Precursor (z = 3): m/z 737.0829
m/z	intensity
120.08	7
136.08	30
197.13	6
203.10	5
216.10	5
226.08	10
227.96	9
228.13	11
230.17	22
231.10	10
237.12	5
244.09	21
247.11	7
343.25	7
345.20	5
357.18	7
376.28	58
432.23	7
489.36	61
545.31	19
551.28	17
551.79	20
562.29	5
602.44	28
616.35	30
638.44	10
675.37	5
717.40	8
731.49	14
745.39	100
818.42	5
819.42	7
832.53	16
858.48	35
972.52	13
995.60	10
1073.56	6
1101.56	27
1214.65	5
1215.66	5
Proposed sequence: (+229.16)-DSLAEINELYTEIIK(+229.16)
ID confidence: firm
Bonds covered: 14 of 14
From protein: Tripeptidyl-peptidase 2 (TppII, Q9V6K1)
Taxon: Drosophila melanogaster
Residues the ladder does not order: none
Identified fragments: b5 745.39 | y2 489.36 | y1 376.28 | b6 858.48 | b4 616.35 | immonium Y 136.08 | y3 602.44 | b8 1101.56 | whole tag 230.17 | int NE 244.09 | b3 545.31 | y5 832.53 | y4 731.49 | b7 972.52 | int IN 228.13 | int TE 231.10 | y6 995.60 | int NE-H2O 226.08 | a5 717.40 | int EIN 357.18 | b2 432.23 | a8 1073.56 | b1 345.20 | b9 M+1 1215.66 | int NE-CO 216.10 | int TE-CO 203.10 | b9 1214.65

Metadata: This sample is of Drosophila melanogaster origin. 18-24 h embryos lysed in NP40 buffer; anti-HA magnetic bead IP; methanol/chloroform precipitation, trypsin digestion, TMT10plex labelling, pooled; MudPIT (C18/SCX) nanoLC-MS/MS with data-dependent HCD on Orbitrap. Enzyme used for proteolysis: trypsin. Data were collected with HCD fragmentation on Orbitrap Fusion.